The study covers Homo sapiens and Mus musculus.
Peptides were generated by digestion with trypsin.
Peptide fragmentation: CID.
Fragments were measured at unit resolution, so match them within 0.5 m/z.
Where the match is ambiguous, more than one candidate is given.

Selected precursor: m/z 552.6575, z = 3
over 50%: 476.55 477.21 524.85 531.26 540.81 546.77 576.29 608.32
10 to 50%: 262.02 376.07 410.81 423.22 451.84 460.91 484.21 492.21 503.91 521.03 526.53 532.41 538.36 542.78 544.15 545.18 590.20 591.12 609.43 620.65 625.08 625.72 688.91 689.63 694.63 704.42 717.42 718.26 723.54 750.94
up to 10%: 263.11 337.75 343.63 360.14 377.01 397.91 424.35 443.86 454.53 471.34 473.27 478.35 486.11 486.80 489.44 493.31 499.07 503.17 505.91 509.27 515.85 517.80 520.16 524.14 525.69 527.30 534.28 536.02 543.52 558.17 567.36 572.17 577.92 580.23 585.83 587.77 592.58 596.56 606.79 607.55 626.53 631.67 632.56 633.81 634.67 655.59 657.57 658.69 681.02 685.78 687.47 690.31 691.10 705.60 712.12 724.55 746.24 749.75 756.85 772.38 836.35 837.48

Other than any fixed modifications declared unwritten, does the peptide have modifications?
Yes. What should be reported: a TMT 6/10/11-plex tag on the N-terminus, oxidation on M6 and a TMT 6/10/11-plex tag on K10.

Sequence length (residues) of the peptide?
Peptide length = 10 residues.

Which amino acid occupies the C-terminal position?
K = lysine.

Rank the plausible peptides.
[+229.1629]-LQHPDM[+15.9949]LVTK[+229.1629]
Certainty: secure

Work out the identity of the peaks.
m/z 477.21: y2
m/z 608.32: b3
m/z 524.85: y7²⁺
m/z 576.29: y3
m/z 476.55: y6²⁺
m/z 546.77: precursor-H2O³⁺
m/z 540.81: b7²⁺
m/z 484.21: b6²⁺
m/z 590.20: b8²⁺
m/z 410.81: b5²⁺
m/z 376.07: y1
m/z 609.43: b3+i
m/z 689.63: y4
m/z 471.34: b2
m/z 478.35: y2+i
m/z 836.35: y5
m/z 837.48: y5+i